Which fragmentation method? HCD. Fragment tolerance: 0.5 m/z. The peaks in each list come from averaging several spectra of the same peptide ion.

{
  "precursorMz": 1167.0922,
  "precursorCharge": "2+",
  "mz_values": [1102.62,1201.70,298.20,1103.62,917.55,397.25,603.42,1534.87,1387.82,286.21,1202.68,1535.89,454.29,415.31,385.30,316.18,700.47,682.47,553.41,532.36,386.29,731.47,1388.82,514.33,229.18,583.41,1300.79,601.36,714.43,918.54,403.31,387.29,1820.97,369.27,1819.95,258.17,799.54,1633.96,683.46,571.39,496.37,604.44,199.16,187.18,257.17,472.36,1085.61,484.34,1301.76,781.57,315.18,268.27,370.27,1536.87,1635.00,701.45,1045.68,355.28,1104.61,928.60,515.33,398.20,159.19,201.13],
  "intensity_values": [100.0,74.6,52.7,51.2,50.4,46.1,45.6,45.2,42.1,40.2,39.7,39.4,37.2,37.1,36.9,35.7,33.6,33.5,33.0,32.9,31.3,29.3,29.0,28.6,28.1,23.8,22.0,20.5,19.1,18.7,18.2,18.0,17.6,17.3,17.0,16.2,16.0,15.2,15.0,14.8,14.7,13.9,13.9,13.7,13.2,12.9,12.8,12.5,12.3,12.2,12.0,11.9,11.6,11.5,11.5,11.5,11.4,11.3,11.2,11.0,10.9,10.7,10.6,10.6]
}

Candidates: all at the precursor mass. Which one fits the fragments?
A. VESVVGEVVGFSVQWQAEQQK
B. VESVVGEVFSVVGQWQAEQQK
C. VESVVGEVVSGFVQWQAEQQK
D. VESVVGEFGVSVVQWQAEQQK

B, peptide VESVVGEVFSVVGQWQAEQQK.

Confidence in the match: secure
Peaks accounted for: y9+ at 1102.62; y10+ at 1201.70; b3-H2O+ at 298.20; y9+ 13C at 1103.62; y7+ at 917.55; b4-H2O+ at 397.25; y5+ at 603.42; y13+ at 1534.87; y12+ at 1387.82; y10+ 13C at 1202.68; y13+ 13C at 1535.89; b4+ at 415.31; y3-H2O+ at 385.30; b3+ at 316.18; b7+ at 700.47; b7-H2O+ at 682.47; b6-H2O+ at 553.41; y4+ at 532.36; y6+ at 731.47; y12+ 13C at 1388.82; b5+ at 514.33; b2+ at 229.18; y11+ at 1300.79; y10++ at 601.36; y6-NH3+ at 714.43; y3+ at 403.31; y16+ 13C at 1820.97; y16+ at 1819.95; b8+ at 799.54; y14+ at 1633.96; b7-H2O+ 13C at 683.46; b6+ at 571.39; b5-H2O+ at 496.37; y5+ 13C at 604.44; y2-H2O+ at 257.17; y9-NH3+ at 1085.61; y11+ 13C at 1301.76; b8-H2O+ at 781.57; y14+ 13C at 1635.00; b7+ 13C at 701.45; y8+ at 1045.68; b9-H2O+ at 928.60; b4-H2O+ 13C at 398.20; imm. W at 159.19; a2+ at 201.13